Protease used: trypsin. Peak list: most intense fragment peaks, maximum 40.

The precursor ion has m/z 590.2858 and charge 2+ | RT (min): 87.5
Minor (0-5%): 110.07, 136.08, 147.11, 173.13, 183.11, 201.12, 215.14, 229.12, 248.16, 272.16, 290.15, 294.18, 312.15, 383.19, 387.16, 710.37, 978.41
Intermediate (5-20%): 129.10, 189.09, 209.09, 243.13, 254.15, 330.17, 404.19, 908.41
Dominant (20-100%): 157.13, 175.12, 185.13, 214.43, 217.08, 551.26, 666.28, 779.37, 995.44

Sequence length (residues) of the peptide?
10 residues long.

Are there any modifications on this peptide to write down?
No, none to report.

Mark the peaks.
157.13 a2; 173.13 int. LS-CO; 175.12 y1; 183.11 int. LS-H2O; 185.13 b2; 189.09 int. SE-CO; 201.12 int. LS; 215.14 int. EL-CO; 217.08 int. SE; 229.12 int. LD; 243.13 int. EL; 254.15 b3-H2O; 272.16 b3; 290.15 y2; 312.15 int. LSE-H2O; 330.17 int. LSE; 383.19 b4-H2O; 387.16 y3-NH3; 404.19 y3; 551.26 y4; 666.28 y5; 779.37 y6; 908.41 y7; 978.41 y8-NH3; 995.44 y8

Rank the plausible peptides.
{"ALSELDFNDR": "near certain"}

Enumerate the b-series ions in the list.
b2 and b3.